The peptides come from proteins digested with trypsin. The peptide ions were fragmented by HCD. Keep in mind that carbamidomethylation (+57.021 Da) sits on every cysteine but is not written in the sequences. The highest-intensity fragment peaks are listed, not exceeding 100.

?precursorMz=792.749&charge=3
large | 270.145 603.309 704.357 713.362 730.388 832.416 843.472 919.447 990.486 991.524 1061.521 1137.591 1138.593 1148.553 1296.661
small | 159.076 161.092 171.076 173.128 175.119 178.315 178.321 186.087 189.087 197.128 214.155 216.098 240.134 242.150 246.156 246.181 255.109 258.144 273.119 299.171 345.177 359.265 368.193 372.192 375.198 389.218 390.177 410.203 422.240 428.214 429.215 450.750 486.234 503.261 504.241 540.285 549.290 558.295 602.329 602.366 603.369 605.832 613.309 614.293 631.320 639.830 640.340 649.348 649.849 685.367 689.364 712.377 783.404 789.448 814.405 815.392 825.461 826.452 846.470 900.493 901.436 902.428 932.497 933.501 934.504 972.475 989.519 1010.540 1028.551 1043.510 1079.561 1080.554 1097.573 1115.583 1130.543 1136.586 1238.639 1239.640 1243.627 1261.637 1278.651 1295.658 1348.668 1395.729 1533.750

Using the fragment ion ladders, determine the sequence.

With a charge of 3+, the precursor at m/z 792.749 amounts to 2375.225 Da as a neutral molecule.

y series from the C-terminal end, starting value H2O + H+ (19.018):
y1 175.119: +156.101 = R
y2 246.156: +71.037 = A
y3 375.198: +129.042 = E
y4 504.241: +129.043 = E
y5 603.309: +99.068 = V
y6 704.357: +101.048 = T
y7 832.416: +128.059 = Q
y8 919.447: +87.031 = S
y9 990.486: +71.039 = A
y10 1061.521: +71.035 = A
y11 1148.553: +87.032 = S
y12 1261.637: +113.084 = L/I
y13 1348.668: +87.031 = S
y15 1533.750: +185.082 = a gap that could be A + N, or G + Q
MH+ minus the last y ion: 842.48 = an unread stretch

b ions, from the N-terminus, starting at a proton (1.007):
b2 242.150: +241.143 = a gap that could be L/I + Q
b3 389.218: +147.068 = F
b? 503.261: +114.043 = a mass that would fit N, or G + G
b? 631.320: +128.059 = Q
b? 730.388: +99.068 = V
b? 843.472: +113.084 = L/I
b? 900.493: +57.021 = G
b? 1028.551: +128.058 = Q
b? 1115.583: +87.032 = S

Combined: (241.143 Da)F(114.043 Da)QVLGQSLSAASQTVEEAR. These steps give only the mass of each gap. Leu and Ile weigh the same, so both are written L.

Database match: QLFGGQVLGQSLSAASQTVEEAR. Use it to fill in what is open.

241.143 Da is QL, whose residues add up to 241.143.
114.043 Da is GG, whose residues add up to 114.043.
Its calculated mass is 2375.208 Da, and the precursor gives 2375.225.

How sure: strong, 85%
Other candidates: QLFGGQVIGQSLSAASQTVEEAR (very weak, 5%)
Fragment annotation for the first candidate: 1148.553 -> y11; 919.447 -> y8; 990.486 -> y9; 704.357 -> y6; 1061.521 -> y10; 730.388 -> b7; 832.416 -> y7; 843.472 -> b8; 603.309 -> y5; 713.362 -> b7-NH3; 504.241 -> y4; 1097.573 -> b11-H2O; 246.156 -> y2; 1348.668 -> y13; 214.155 -> a2; 614.293 -> b6-NH3; 1261.637 -> y12; 631.320 -> b6; 1130.543 -> y11-H2O; 255.109 -> GQS-H2O internal; 242.150 -> b2; 1028.551 -> b10; 375.198 -> y3; 1115.583 -> b11; 712.377 -> b7-H2O; 175.119 -> y1; 826.452 -> b8-NH3; 825.461 -> b8-H2O; 900.493 -> b9; 972.475 -> y9-H2O; 429.215 -> b4-NH3; 901.436 -> y8-H2O; 186.087 -> GQ internal; 486.234 -> b5-NH3; 390.177 -> FGGQ internal; 299.171 -> LGQ internal; 1533.750 -> y15; 1010.540 -> b10-H2O; 159.076 -> SA internal; 389.218 -> b3; 372.192 -> b3-NH3; 503.261 -> b5; 216.098 -> QS internal; 902.428 -> y8-NH3; 815.392 -> y7-NH3; 1043.510 -> y10-H2O; 613.309 -> b6-H2O; 273.119 -> GQS internal; 1243.627 -> y12-H2O; 814.405 -> y7-H2O